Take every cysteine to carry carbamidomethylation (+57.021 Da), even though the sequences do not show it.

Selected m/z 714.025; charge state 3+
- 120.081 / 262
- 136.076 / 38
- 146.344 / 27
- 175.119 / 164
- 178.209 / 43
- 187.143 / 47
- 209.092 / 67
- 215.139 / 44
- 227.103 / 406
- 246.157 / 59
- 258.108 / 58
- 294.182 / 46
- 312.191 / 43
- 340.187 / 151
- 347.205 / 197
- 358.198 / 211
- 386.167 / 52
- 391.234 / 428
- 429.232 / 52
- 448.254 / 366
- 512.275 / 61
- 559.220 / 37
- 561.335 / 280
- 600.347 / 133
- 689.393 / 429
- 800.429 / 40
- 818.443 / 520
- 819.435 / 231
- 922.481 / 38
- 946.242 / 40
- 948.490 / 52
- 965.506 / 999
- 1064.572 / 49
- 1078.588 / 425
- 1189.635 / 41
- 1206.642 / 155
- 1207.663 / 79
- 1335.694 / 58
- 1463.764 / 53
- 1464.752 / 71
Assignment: (+42.01)-TTIATM(+15.99)QEQLFEQLTTAR [0.99]
Modified residues: acetylation on the N-terminus and oxidation on M6
Elemental formula: C91H150N24O33S
Calculated mass: 2139.0518 Da
Matched intensity: 79%
Cleavages seen: 15 of 17
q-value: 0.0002
Protein: Synembryn-A isoform X1 (LOC113508191, A0A7E5X3J2)
Order not shown by the fragments: T1-T2, T5-M6
Marked peaks:
imm F	120.081
y(1)	175.119
int(TI-CO)	187.143
int(TI)	215.139
b(2)-H2O	227.103
y(2)	246.157
int(QE)	258.108
b(3)-H2O	340.187
y(3)	347.205
b(3)	358.198
int(QEQ)	386.167
b(4)	429.232
y(4)	448.254
b(5)-H2O	512.275
y(5)	561.335
y(6)	689.393
y(7)-H2O	800.429
y(7)	818.443
y(16)++	948.490
y(8)	965.506
y(9)	1078.588
y(10)-NH3	1189.635
y(10)	1206.642
y(11)	1335.694
y(12)	1463.764

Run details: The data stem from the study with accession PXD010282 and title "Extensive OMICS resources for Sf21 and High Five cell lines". The study's record names Spodoptera frugiperda and Trichoplusia ni. Sample conditions: strain: High Five; material: cells; extract: tryptic peptides, high pH reversed-phase prefractionated; method: MaxQuant Andromeda peak list, HCD FTMS. enzyme=trypsin. Where isotope peaks gave a fragment's charge, it was converted to its singly charged m/z.